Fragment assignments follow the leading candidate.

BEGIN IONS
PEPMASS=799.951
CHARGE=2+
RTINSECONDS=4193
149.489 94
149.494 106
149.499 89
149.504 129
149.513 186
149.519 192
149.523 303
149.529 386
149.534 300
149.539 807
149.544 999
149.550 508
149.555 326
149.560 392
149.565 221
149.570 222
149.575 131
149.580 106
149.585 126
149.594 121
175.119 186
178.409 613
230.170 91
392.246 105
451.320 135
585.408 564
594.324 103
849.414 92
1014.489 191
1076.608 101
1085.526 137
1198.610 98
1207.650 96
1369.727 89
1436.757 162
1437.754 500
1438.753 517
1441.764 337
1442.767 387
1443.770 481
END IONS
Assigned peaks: y1 +R at 175.119, y5 at 585.408, y10 at 1076.608, y11 +M at 1207.650, b1 +[TMTpro]-S at 392.246, b3 +MA at 594.324, b7 at 1014.489, b8 +A at 1085.526, b9 +L at 1198.610
Assignment: [TMTpro]-SMAFTGDALLIR (90%)
Chemical formula: C65[13C]7H120N16[15N]2O20S | Theoretical neutral mass: 1597.8823 Da | Matched intensity: 15% | Bond coverage: 7 of 11 | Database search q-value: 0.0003 | Organism: Homo sapiens | Precursor neutral mass: 1597.887 Da | Cleavage: one end was not made by the enzyme | Residues whose order the peaks leave open: F4-D7

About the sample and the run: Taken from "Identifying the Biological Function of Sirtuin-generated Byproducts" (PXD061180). The sample was taken from Homo sapiens. Conditions of this sample: strain: HCT116; material: cell lysate; extract: soluble fraction after 48-58 °C heat gradient; multiplexed treatments: water control, O-acetyl-ADP-ribose, ADP-ribose, nicotinamide, NAD, AMP (1 mM each). The digest was prepared with trypsin. MS2 spectra: HCD, acquired on Orbitrap Fusion Lumos.